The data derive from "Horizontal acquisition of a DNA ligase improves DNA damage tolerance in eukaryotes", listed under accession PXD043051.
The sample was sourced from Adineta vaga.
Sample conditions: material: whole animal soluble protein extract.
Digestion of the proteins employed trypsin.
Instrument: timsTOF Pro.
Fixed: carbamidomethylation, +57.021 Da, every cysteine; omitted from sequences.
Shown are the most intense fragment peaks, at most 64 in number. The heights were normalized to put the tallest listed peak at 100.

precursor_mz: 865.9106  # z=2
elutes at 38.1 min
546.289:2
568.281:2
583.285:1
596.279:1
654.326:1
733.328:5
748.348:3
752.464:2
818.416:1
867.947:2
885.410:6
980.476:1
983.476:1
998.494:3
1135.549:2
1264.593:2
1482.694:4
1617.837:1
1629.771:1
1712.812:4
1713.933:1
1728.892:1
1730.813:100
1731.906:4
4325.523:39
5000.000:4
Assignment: TFFAEHLHSDEEIR (99%)
Theoretical neutral mass: 1729.8060 Da
Precursor error: +0.4 ppm
Intensity explained: 68%
Cleavages seen: 8 of 13
Precursor neutral mass: 1729.807 Da
Explained peaks: 546.289 is y4, 748.348 is y6, 885.410 is y7, 998.494 is y8, 1135.549 is y9, 568.281 is y9 2+, 1264.593 is y10, 1482.694 is y12, 1629.771 is y13, 596.279 is b5, 733.328 is b6, 983.476 is b8, 980.476 is y8-H2O, 1730.813 is precursor